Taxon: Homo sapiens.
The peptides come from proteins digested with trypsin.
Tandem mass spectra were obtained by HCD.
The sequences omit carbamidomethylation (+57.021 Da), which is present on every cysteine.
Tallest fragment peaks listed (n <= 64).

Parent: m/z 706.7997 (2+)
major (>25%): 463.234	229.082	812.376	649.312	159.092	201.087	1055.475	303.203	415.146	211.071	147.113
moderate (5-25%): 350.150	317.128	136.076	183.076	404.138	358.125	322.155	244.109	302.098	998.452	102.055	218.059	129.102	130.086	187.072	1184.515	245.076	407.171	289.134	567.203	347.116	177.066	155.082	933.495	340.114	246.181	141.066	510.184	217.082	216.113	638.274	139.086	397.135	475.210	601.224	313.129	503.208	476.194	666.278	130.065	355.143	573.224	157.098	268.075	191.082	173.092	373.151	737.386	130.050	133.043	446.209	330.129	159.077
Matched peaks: 147.11 [y(1) +K], 246.18 [y(2) +V], 303.20 [y(3) +G], 463.23 [y(4) +C], 649.31 [y(5) +W], 812.38 [y(6) +Y], 998.45 [y(7) +W], 1055.48 [y(8) +G], 1184.52 [y(9) +E], 229.08 [b(2) +(+42.01)-AD], 358.13 [b(3) +E], 415.15 [b(4) +G], 601.22 [b(5) +W], 129.10 [y(1)-H2O], 130.09 [y(1)-NH3], 446.21 [y(4)-NH3], 211.07 [b(2)-H2O], 340.11 [b(3)-H2O], 397.14 [b(4)-H2O], 201.09 [a(2)], 330.13 [a(3)], 157.10 [internal-GV], 159.08 [internal-EG-CO], 187.07 [internal-EG], 216.11 [internal-GW-CO], 217.08 [internal-DE-CO], 218.06 [internal-CG], 244.11 [internal-GW], 245.08 [internal-DE], 302.10 [internal-DEG], 317.13 [internal-CGV], 322.16 [internal-WY-CO], 347.12 [internal-WC], 350.15 [internal-WY], 373.15 [internal-EGW], 404.14 [internal-WCG], 407.17 [internal-GWY], 503.21 [internal-WCGV], 567.20 [internal-YWCG], 102.06 [E immonium], 133.04 [C(cam) immonium], 136.08 [Y immonium], 159.09 [W immonium]
Peptide: (+42.01)-ADEGWYWCGVK
Assignment confidence: 0.99
Lower-ranked matches: none
Modifications: acetylation on the N-terminus
Backbone bonds with an ion: 9 of 10
Source protein: Polymeric immunoglobulin receptor (PIGR, P01833)
Residues: 537-547
Organism: Homo sapiens
Measured neutral mass: 1411.585 Da
Order not shown by the fragments: A1-D2